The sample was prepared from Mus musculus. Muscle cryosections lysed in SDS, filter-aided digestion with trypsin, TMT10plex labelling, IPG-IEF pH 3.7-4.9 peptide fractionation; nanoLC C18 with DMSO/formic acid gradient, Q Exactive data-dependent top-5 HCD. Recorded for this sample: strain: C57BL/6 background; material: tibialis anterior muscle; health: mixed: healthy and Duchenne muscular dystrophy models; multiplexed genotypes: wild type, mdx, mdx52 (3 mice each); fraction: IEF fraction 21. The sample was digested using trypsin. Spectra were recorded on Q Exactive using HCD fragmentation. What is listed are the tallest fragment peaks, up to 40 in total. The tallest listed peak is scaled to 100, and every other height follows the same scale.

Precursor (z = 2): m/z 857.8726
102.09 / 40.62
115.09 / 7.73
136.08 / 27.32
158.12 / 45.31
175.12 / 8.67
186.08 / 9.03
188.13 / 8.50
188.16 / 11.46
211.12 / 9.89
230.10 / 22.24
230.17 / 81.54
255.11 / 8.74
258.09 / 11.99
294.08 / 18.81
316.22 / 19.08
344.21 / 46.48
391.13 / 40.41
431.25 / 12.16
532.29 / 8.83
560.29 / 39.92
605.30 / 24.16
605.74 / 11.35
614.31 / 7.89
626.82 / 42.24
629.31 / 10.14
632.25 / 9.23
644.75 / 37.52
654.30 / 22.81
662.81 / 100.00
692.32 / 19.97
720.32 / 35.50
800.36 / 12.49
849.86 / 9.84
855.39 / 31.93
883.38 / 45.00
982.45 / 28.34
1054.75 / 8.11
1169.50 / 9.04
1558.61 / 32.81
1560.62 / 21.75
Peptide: [TMT6plex]-NSEC[Carbamidomethyl]YVARDPC[Carbamidomethyl]D (confidence 0.99)
Modifications: a TMT 6/10/11-plex tag on the N-terminus, carbamidomethylation on C4 and carbamidomethylation on C11
Formula: C66[13C]4H108N19[15N]O26S2
Calculated mass: 1713.7290 Da
Precursor mass error: +1.0 ppm
Intensity explained: 64%
Backbone bonds with an ion: 9 of 11
Protein: Titin (Ttn, A2ASS6)
Residues: 25300-25311
Protein's organism: Mus musculus
Observed mass: 1713.731 Da
Order not shown by the fragments: A7-R8, C11-D12
Matched peaks: 294.08: y2, 391.13: y3, 344.21: b1, 431.25: b2, 560.29: b3, 720.32: b4, 883.38: b5, 982.45: b6, 605.30: b8^2, 662.81: b9^2, 654.30: b9-NH3^2, 316.22: a1, 532.29: a3, 692.32: a4, 855.39: a5, 230.10: PC[Carbamidomethyl]-CO internal, 258.09: PC[Carbamidomethyl] internal, 136.08: immonium Y, 230.17: intact tag